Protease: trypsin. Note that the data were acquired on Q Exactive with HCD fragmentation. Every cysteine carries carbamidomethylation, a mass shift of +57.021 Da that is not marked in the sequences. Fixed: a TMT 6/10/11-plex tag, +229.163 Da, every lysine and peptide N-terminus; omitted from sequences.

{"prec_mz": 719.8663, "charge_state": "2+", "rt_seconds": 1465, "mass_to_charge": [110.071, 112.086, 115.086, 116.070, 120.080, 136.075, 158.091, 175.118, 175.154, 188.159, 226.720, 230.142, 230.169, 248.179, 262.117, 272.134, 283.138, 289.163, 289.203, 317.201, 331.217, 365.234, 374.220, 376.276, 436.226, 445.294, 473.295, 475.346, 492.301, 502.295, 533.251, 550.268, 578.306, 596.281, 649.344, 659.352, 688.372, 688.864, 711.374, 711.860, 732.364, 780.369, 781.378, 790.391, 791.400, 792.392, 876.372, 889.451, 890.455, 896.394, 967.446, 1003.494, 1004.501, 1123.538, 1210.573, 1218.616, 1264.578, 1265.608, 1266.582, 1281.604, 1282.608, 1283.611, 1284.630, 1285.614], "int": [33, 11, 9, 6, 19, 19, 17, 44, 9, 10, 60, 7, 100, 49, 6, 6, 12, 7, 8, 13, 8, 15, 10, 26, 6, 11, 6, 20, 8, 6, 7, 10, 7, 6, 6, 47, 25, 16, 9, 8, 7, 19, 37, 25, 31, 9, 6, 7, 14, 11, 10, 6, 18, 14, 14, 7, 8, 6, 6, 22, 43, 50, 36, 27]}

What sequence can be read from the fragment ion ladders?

The 2+ precursor ion, m/z 719.8663, has neutral mass 1437.718 Da.

With water plus a proton (19.018) as the starting point, the y ladder from the C-terminus reads:
y1 175.118: +156.100 = R
y ion 289.163: +114.045 = tentatively N, or G + G
y ion 436.226: +147.063 = F
y ion 550.268: +114.042 = N
y ion 649.344: +99.076 = V
y ion 780.369: +131.025 = M
The whole peptide (MH+) lies 658.36 above the last y ion, matching an unresolved gap

Reading from the N-terminal end, the b series starts at a proton (1.007):
b1 317.201: +316.194 = S with the terminal +229.16
b2 374.220: +57.019 = G
b3 473.295: +99.075 = V
b5 659.352: +186.057 = possibly A + D, or E + G (order not shown)
b6 790.391: +131.039 = M
b7 889.451: +99.060 = V
b8 1003.494: +114.043 = N

Reading, N- to C-terminus: SGV<gap 186.057>MVNF<gap 114.045>R (unresolved stretches are given as masses).

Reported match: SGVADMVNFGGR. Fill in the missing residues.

186.057: AD, 186.064 by calculation
114.045: GG, 114.043 by calculation
Peptide mass: 1437.724 Da (calculated).

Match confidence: 0.99
Assignments: tag ion at 230.169, b5 at 659.352, y1 at 175.118, b6 at 790.391, y7 at 780.369, imm F at 120.080, y1-NH3 at 158.091, b1 at 317.201, imm R-NH3 at 112.086, a3 at 445.294, y5 at 550.268, b2 at 374.220, prec-NH3++ at 711.374, a1 at 289.203, b11 at 1264.578, b7 at 889.451, y10++ at 533.251, y3 at 289.163, b3 at 473.295, b8 at 1003.494, y3-NH3 at 272.134, internal FGG at 262.117, y6 at 649.344, y4 at 436.226